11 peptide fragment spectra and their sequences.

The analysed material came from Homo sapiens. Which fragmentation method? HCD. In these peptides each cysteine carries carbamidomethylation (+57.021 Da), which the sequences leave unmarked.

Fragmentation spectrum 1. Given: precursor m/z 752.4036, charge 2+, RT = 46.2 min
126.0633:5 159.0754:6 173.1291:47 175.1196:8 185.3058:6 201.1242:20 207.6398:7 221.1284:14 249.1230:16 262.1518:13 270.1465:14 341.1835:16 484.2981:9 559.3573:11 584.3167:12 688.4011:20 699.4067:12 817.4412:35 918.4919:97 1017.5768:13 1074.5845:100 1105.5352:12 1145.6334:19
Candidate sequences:
  SLSAAGVTQ(+0.98)ELAISR: firm, 99%
Precursor mass error: -0.9 ppm
Identified fragments: SA internal = 159.0754; a2 = 173.1291; y1 = 175.1196; b2 = 201.1242; y2 = 262.1518; b3-H2O = 270.1465; b4-H2O = 341.1835; y5 = 559.3573; y6 = 688.4011; y7 = 817.4412; y8 = 918.4919; y10 = 1074.5845

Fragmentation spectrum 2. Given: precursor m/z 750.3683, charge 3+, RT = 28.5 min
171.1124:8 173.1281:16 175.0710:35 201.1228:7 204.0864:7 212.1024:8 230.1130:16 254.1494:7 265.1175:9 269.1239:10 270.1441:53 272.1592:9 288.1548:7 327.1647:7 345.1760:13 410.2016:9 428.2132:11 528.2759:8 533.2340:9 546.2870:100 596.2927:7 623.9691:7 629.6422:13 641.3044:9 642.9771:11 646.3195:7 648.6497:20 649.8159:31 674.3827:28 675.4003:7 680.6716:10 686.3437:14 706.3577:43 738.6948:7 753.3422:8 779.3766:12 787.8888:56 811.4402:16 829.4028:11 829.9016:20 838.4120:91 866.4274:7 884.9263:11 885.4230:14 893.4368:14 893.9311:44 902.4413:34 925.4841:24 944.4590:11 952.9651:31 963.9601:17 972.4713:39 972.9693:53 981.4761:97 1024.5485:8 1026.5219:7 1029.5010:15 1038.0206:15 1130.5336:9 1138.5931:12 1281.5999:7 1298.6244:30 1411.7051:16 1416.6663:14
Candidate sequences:
  SSLGTQTYICNVNHKPSNTK: firm, 99%
Precursor mass error: -3.4 ppm
Identified fragments: LG internal = 171.1124; SL-CO internal = 173.1281; b2 = 175.0710; SL internal = 201.1228; TQ-H2O internal = 212.1024; TQ internal = 230.1130; LGT-H2O internal = 254.1494; TY internal = 265.1175; b3-H2O = 270.1441; LGT internal = 272.1592; b3 = 288.1548; b4-H2O = 327.1647; b4 = 345.1760; b5-H2O = 428.2132; y5-H2O = 528.2759; y5 = 546.2870; y11-NH3^2 = 641.3044; y11^2 = 649.8159; y6 = 674.3827; y12^2 = 706.3577; y13-NH3^2 = 779.3766; y13^2 = 787.8888; y7 = 811.4402; y14-H2O^2 = 829.4028; y14-NH3^2 = 829.9016; y14^2 = 838.4120; y15-H2O^2 = 893.4368; y15-NH3^2 = 893.9311; y15^2 = 902.4413; y8 = 925.4841; b17^2 = 944.4590; y16^2 = 952.9651; y17-H2O^2 = 972.4713; y17-NH3^2 = 972.9693; y17^2 = 981.4761; y9 = 1024.5485; y18-NH3^2 = 1029.5010; y18^2 = 1038.0206; y10 = 1138.5931; y11-NH3 = 1281.5999; y11 = 1298.6244; y12 = 1411.7051

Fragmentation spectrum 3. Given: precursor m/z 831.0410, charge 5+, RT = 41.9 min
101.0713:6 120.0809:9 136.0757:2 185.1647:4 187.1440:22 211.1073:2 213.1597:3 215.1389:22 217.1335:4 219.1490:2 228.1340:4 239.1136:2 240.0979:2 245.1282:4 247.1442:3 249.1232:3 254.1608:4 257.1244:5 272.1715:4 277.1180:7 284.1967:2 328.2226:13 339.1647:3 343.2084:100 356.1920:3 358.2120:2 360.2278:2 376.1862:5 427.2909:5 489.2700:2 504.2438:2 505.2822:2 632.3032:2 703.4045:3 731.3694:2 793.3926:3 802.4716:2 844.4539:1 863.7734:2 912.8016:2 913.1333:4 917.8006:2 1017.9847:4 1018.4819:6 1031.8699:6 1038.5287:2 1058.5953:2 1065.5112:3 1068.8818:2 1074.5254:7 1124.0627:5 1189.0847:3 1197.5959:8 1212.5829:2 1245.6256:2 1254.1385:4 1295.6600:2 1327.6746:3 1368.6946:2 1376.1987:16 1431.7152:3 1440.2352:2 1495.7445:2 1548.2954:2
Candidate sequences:
  TLLVFEVQQPFLFVLWDQQHKFPVFMGRVYDPRA: good, 90%
Precursor mass error: +0.7 ppm
Identified fragments: Q immonium = 101.0713; F immonium = 120.0809; Y immonium = 136.0757; LV-CO internal = 185.1647; a2 = 187.1440; LV internal = 213.1597; b2 = 215.1389; PF-CO internal = 217.1335; VF-CO internal = 219.1490; VQ internal = 228.1340; PF internal = 245.1282; VF internal = 247.1442; FE-CO internal = 249.1232; PR internal = 254.1608; QQ internal = 257.1244; FE internal = 277.1180; b3 = 328.2226; y3 = 343.2084; VQQ internal = 356.1920; PFL internal = 358.2120; LVF internal = 360.2278; VFE internal = 376.1862; b4 = 427.2909; LVFE internal = 489.2700; FEVQ internal = 504.2438; PFLF internal = 505.2822; b6 = 703.4045; b7 = 802.4716; y21^3 = 863.7734; y22^3 = 912.8016; y22^3 M+1 = 913.1333; y25^3 = 1031.8699; y17^2 = 1038.5287; b9 = 1058.5953; y19^2 = 1189.0847; y20^2 = 1245.6256; y22^2 = 1368.6946

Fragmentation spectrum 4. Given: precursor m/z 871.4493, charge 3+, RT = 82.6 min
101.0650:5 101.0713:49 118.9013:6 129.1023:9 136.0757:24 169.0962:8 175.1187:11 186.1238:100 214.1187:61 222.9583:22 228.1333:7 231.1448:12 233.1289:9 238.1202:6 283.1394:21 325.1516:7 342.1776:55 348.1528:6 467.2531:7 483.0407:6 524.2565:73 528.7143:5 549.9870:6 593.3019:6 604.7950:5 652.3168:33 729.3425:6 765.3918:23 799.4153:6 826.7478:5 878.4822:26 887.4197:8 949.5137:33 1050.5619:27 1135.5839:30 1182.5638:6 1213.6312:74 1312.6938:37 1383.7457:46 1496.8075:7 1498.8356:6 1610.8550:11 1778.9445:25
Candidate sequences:
  NVQPYSGSPANLAVYTALLQPHDR picked at isotope +1: good, 90%
Identified fragments: Q immonium = 101.0713; Y immonium = 136.0757; PA internal = 169.0962; y1 = 175.1187; a2 = 186.1238; b2 = 214.1187; VQ internal = 228.1333; PAN internal = 283.1394; b3-NH3 = 325.1516; b3 = 342.1776; PYS internal = 348.1528; y4 = 524.2565; y5 = 652.3168; y6 = 765.3918; y7 = 878.4822; y8 = 949.5137; y9 = 1050.5619; y21^2 = 1135.5839; y10 = 1213.6312; y11 = 1312.6938; y12 = 1383.7457; y13 = 1496.8075; y14 = 1610.8550; y16 = 1778.9445

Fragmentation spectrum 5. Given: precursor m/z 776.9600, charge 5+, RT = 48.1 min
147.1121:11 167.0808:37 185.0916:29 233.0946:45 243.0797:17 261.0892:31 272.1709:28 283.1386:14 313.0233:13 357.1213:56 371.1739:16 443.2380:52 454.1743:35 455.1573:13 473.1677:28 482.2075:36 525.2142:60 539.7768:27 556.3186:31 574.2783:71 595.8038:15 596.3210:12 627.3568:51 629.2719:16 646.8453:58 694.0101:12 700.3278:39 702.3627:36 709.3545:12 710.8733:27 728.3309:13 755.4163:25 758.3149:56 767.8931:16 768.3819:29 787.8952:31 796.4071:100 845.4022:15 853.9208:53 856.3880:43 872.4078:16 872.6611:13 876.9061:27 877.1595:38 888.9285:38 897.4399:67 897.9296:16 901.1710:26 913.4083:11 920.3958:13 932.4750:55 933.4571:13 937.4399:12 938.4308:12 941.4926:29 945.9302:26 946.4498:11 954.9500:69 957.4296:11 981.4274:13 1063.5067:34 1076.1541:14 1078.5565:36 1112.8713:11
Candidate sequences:
  (+42.01)-CQPPAMNSVSLRCSGDGLDSDGNQTLHWQAIGNPR: good, 90%
Precursor mass error: +4.1 ppm
Identified fragments: y2 = 272.1709; y4 = 443.2380; b4 = 525.2142; y9^2 = 539.7768; y5 = 556.3186; y10^2 = 596.3210; y6 = 627.3568; y11^2 = 646.8453; y12-NH3^2 = 702.3627; y12^2 = 710.8733; y7 = 755.4163; y13^2 = 767.8931; y14-NH3^2 = 787.8952; y14^2 = 796.4071; y15-NH3^2 = 845.4022; y15^2 = 853.9208; y16-NH3^2 = 888.9285; y16^2 = 897.4399; y8 = 941.4926; y17^2 = 954.9500; y9 = 1078.5565

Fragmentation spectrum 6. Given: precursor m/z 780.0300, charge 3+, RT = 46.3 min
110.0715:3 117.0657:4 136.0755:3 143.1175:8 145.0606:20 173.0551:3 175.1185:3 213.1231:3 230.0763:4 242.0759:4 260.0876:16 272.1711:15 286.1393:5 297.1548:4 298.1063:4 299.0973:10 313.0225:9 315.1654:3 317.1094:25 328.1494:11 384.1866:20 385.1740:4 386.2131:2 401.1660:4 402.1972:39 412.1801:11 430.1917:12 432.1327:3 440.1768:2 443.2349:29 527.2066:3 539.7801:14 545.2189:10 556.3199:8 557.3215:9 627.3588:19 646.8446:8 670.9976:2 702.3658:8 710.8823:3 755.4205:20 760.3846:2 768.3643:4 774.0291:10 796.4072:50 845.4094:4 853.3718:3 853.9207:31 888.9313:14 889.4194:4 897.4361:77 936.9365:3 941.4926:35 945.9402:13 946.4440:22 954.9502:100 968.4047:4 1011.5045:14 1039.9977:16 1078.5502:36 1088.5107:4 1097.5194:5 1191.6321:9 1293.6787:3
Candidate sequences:
  SGDGLDSDGNQTLHWQAIGNPR: firm, 99%
Precursor mass error: -2.2 ppm
Identified fragments: H immonium = 110.0715; a2 = 117.0657; b2 = 145.0606; GD internal = 173.0551; y1 = 175.1185; GDG internal = 230.0763; b3-H2O = 242.0759; b3 = 260.0876; y2 = 272.1711; DGL internal = 286.1393; b4-H2O = 299.0973; b4 = 317.1094; y3 = 386.2131; DGLD internal = 401.1660; a5 = 402.1972; b5-H2O = 412.1801; b5 = 430.1917; y4 = 443.2349; b6-H2O = 527.2066; y9^2 = 539.7801; b6 = 545.2189; y5 = 556.3199; y6 = 627.3588; y11^2 = 646.8446; y12-NH3^2 = 702.3658; y12^2 = 710.8823; y7 = 755.4205; precursor-H2O^3 = 774.0291; y14^2 = 796.4072; y15-NH3^2 = 845.4094; y15^2 = 853.9207; y16-NH3^2 = 888.9313; y16^2 = 897.4361; y8 = 941.4926; y17-H2O^2 = 945.9402; y17-NH3^2 = 946.4440; y17^2 = 954.9502; y19^2 = 1039.9977; y9 = 1078.5502; y20-H2O^2 = 1088.5107; y20^2 = 1097.5194; y10 = 1191.6321

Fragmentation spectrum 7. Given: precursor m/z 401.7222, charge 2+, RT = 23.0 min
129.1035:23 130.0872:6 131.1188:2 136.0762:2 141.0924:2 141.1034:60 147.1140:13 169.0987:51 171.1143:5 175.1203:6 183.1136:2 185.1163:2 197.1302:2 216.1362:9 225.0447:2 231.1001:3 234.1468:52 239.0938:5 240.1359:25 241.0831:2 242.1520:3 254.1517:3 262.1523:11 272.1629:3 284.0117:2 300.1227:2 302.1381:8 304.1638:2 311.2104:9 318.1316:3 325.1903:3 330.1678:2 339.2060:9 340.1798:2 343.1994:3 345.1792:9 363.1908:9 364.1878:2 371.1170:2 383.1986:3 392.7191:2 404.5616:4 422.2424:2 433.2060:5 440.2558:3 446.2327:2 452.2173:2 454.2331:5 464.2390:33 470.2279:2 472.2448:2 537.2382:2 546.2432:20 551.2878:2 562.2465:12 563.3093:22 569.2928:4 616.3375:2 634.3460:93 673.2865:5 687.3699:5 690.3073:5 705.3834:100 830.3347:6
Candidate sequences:
  PAAVTESK: firm, 99%
Precursor mass error: +8.2 ppm
Identified fragments: y1-H2O = 129.1035; y1-NH3 = 130.0872; a2 = 141.1034; y1 = 147.1140; b2 = 169.0987; AV internal = 171.1143; y2-H2O = 216.1362; TE internal = 231.1001; y2 = 234.1468; b3 = 240.1359; AAV internal = 242.1520; AVT-H2O internal = 254.1517; AVT internal = 272.1629; TES-H2O internal = 300.1227; a4 = 311.2104; TES internal = 318.1316; VTE internal = 330.1678; b4 = 339.2060; AAVT internal = 343.1994; y3-H2O = 345.1792; y3 = 363.1908; precursor-H2O^2 = 392.7191; b5-H2O = 422.2424; b5 = 440.2558; y4-H2O = 446.2327; y4 = 464.2390; b6-H2O = 551.2878; y5 = 563.3093; b6 = 569.2928; y6-H2O = 616.3375; y6 = 634.3460; y7-H2O = 687.3699; y7 = 705.3834

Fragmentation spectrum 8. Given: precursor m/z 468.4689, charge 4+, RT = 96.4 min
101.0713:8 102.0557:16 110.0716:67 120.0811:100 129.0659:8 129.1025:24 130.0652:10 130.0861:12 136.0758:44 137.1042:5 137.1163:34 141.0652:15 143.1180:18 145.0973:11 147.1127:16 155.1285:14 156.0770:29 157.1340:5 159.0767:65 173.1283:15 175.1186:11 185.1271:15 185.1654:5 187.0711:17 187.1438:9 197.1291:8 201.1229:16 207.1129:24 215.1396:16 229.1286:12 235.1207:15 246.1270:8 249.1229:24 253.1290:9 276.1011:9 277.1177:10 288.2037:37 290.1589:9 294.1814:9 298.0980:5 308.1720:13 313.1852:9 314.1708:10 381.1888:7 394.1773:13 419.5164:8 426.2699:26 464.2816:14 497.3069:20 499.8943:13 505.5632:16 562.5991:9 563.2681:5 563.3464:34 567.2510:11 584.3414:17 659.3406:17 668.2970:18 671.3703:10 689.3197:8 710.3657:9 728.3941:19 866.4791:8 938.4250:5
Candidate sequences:
  DAGLHCLELGHTGEAGPH: good, 90%
Precursor mass error: +2.0 ppm
Identified fragments: E immonium = 102.0557; H immonium = 110.0716; y1 = 156.0770; a2 = 159.0767; b2 = 187.0711; y2-H2O = 235.1207; y2 = 253.1290; GLH internal = 308.1720; y4 = 381.1888; y8-H2O^2 = 394.1773; y14^3 = 505.5632; y6 = 567.2510; y7 = 668.2970; y13^2 = 689.3197

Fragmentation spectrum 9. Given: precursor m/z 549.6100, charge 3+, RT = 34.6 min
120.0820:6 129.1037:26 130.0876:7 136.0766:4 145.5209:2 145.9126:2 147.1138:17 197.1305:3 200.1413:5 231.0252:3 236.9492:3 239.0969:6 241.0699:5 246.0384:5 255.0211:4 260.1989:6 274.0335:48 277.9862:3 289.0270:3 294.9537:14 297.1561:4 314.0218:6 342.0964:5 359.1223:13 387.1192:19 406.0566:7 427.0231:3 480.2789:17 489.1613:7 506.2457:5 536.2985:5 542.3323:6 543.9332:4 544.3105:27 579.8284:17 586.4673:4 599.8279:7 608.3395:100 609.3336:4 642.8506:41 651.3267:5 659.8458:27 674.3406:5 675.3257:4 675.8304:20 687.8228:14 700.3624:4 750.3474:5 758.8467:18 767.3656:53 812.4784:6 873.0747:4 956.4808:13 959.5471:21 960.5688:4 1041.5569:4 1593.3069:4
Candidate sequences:
  (+43.01)-N(+0.98)ICGAQFNRPANLK: firm, 98%
Precursor mass error: +5.3 ppm
Identified fragments: F immonium = 120.0820; y1-H2O = 129.1037; y1-NH3 = 130.0876; y1 = 147.1138; y2 = 260.1989; y8^2 = 480.2789; y5 = 542.3323; precursor-NH3^3 = 543.9332; y9^2 = 544.3105; y10^2 = 579.8284; y11-NH3^2 = 599.8279; y11^2 = 608.3395; y7 = 812.4784; y8 = 959.5471

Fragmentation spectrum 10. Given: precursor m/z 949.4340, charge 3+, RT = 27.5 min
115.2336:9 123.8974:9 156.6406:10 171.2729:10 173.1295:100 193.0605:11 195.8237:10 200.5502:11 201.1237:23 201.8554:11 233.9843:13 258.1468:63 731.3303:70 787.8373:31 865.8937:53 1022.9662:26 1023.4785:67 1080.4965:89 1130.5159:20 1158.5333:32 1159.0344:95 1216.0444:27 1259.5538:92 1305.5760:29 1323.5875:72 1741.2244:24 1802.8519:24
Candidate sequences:
  SLGASDGVDNTVRPGDQGSSSQPNSEER: good, 90%
Precursor mass error: +3.2 ppm
Identified fragments: a2 = 173.1295; b2 = 201.1237; b3 = 258.1468; y6 = 731.3303; y15^2 = 787.8373; y16^2 = 865.8937; y19^2 = 1022.9662; y20^2 = 1080.4965; y22^2 = 1158.5333; y23^2 = 1216.0444; y24^2 = 1259.5538; y12 = 1305.5760; y26^2 = 1323.5875

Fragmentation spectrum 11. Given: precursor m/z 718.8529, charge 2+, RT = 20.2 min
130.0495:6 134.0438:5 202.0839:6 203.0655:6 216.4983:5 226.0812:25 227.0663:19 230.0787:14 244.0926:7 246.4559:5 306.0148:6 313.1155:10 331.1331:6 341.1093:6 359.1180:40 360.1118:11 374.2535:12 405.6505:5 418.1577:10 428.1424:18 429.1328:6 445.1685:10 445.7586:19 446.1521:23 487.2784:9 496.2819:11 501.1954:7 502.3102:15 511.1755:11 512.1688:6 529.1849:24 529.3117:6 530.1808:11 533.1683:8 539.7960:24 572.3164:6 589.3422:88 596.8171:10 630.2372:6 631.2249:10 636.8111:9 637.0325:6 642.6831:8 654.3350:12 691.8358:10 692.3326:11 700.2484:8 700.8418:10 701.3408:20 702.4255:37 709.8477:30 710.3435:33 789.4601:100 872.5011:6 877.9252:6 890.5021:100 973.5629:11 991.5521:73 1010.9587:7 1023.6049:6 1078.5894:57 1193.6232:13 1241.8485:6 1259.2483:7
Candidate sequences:
  (+43.01)-SNNSTTSISQARK: good, 90%
Precursor mass error: -7.2 ppm
Identified fragments: NS internal = 202.0839; a3 = 331.1331; y3 = 374.2535; b4-NH3 = 429.1328; y8^2 = 445.7586; y9-H2O^2 = 487.2784; y9^2 = 496.2819; y4 = 502.3102; b5-NH3 = 530.1808; y10^2 = 539.7960; y5-NH3 = 572.3164; y5 = 589.3422; y11^2 = 596.8171; b6-NH3 = 631.2249; y6 = 702.4255; precursor-H2O^2 = 709.8477; precursor-NH3^2 = 710.3435; y7 = 789.4601; y8-H2O = 872.5011; y8 = 890.5021; y9 = 991.5521; y10 = 1078.5894